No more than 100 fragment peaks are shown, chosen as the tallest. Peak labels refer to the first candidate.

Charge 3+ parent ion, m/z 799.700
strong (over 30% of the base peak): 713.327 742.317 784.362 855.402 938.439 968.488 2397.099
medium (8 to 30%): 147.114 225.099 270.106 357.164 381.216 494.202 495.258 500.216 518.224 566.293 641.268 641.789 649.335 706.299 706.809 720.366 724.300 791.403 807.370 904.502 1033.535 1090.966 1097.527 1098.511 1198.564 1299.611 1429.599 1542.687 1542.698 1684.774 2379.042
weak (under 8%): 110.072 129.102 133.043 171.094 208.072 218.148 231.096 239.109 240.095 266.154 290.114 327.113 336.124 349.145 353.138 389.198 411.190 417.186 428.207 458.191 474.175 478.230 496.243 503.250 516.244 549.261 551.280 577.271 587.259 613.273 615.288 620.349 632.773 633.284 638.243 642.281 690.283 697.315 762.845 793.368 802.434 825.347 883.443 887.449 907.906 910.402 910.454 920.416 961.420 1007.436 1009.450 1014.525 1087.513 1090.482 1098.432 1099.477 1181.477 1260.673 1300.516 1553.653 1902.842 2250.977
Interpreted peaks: 147.114 [y1 +K], 218.148 [y2 +A], 381.216 [y3 +Y], 495.258 [y4 +N], 566.293 [y5 +A], 713.327 [y6 +M(ox)], 357.164 [y6++], 784.362 [y7 +A], 855.402 [y8 +A], 428.207 [y8++], 968.488 [y9 +L], 1097.527 [y10 +E], 549.261 [y10++], 1198.564 [y11 +T], 1299.611 [y12 +T], 225.099 [b2 +SH], 494.202 [b5 +PGD], 641.268 [b6 +F], 742.317 [b7 +T], 938.439 [b9 +PV], 1429.599 [b13], 1542.687 [b14 +L], 807.370 [b15++ +A], 1684.774 [b16 +A], 1902.842 [b18 +M(ox)A], 1090.482 [b20++ +NY], 2250.977 [b21 +A], 129.102 [y1-H2O], 478.230 [y4-NH3], 649.335 [y6-CH4SO], 720.366 [y7-CH4SO], 791.403 [y8-CH4SO], 1033.535 [y10-CH4SO], 724.300 [b7-H2O], 411.190 [b8-H2O++], 920.416 [b9-H2O], 641.789 [b12-H2O++], 706.299 [b13-H2O++], 762.845 [b14-H2O++], 613.273 [a6], 2397.099 [precursor], 231.096 [internal TE], 518.224 [internal PGDFT], 110.072 [imm H], 133.043 [imm C(cam)]
Match: SHPGDFTPVC(cam)TTELAAM(ox)ANYAK, near certain, 99%
Modified residues: carbamidomethylation on C10 and oxidation on M17
Elemental formula: C103H157N27O35S2
Calculated monoisotopic mass: 2396.0777 Da
Intensity explained: 73%
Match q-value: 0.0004
Observed mass: 2396.078 Da
Peptide ends: one end was not made by the enzyme

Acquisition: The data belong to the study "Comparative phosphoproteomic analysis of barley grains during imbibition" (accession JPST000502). enzyme=trypsin. Data acquired on TripleTOF 5600.